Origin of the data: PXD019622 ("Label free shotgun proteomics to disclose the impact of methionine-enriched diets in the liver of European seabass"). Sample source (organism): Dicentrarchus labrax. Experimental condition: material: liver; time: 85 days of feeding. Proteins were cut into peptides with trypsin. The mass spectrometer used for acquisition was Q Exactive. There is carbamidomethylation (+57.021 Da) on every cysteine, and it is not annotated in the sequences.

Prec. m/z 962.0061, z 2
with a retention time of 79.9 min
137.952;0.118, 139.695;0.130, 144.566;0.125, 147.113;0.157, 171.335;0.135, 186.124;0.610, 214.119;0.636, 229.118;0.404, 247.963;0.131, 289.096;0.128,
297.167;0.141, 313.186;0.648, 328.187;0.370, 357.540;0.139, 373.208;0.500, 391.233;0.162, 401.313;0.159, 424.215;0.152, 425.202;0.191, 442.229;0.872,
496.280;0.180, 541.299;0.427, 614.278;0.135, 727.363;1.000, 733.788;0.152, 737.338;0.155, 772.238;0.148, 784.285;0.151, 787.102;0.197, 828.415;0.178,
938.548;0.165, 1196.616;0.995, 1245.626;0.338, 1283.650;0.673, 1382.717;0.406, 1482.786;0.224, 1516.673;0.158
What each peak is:
  727.36 y6
  1196.62 y11
  442.23 b4
  1283.65 y12
  313.19 b3
  214.12 b2
  186.12 a2
  373.21 y3
  541.30 b5
  1382.72 y13
  229.12 int VE
  328.19 int VVE
  425.20 b4-17
  828.42 y7
  147.11 y1
  424.22 b4-18
Rank 1: NVVEVVSPSLATPEQPEK (0.99)
Molecular formula: C84H139N21O30 | Calculated monoisotopic mass: 1921.9997 Da | Precursor error: -1.1 ppm | Backbone bonds with an ion: 10 of 17 | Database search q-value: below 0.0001 | Source protein: Ubiquitin carboxyl-terminal hydrolase (usp10, A0A8C4NS74) | Position in protein: 441-458 | Taxon: Dicentrarchus labrax | Precursor neutral mass: 1921.998 Da | Order not shown by the fragments: N1-V2, P8-A11, P13-Q15, P16-E17